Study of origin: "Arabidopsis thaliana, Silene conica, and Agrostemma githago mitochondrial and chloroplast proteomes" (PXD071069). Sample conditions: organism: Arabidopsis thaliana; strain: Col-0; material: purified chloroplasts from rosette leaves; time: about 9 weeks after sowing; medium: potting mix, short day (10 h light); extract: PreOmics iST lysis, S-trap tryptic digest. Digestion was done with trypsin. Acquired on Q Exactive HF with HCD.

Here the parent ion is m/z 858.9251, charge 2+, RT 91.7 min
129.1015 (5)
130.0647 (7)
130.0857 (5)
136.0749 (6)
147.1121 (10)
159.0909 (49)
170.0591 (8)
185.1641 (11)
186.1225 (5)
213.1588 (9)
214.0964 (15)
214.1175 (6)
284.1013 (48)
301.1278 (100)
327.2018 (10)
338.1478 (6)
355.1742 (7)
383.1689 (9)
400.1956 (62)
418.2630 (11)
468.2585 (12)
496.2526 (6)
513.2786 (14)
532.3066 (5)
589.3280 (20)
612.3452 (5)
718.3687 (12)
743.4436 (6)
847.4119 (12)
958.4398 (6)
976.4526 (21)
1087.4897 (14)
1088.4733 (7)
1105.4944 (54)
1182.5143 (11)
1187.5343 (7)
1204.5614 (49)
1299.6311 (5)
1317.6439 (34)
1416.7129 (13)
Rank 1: WNVLVEEEEGNGTLK
Posterior probability: 0.99
Modified residues: none; Calculated monoisotopic mass: 1715.8366 Da; Bond coverage: 11 of 14; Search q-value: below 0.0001; Precursor neutral mass: 1715.836 Da; Stretches of unproven order: W1-N2, G12-L14
What each peak is: 147.1121 y1, 418.2630 y4, 532.3066 y5, 589.3280 y6, 718.3687 y7, 847.4119 y8, 976.4526 y9, 1105.4944 y10, 1204.5614 y11, 1317.6439 y12, 1416.7129 y13, 301.1278 b2, 400.1956 b3, 513.2786 b4, 612.3452 b5, 129.1015 y1-H2O, 130.0857 y1-NH3, 958.4398 y9-H2O, 1087.4897 y10-H2O, 1088.4733 y10-NH3, 1187.5343 y11-NH3, 1299.6311 y12-H2O, 284.1013 b2-NH3, 383.1689 b3-NH3, 496.2526 b4-NH3, 185.1641 internal VL-CO, 186.1225 internal NV-CO, 213.1588 internal VL, 214.1175 internal NV, 327.2018 internal NVL, 159.0909 imm W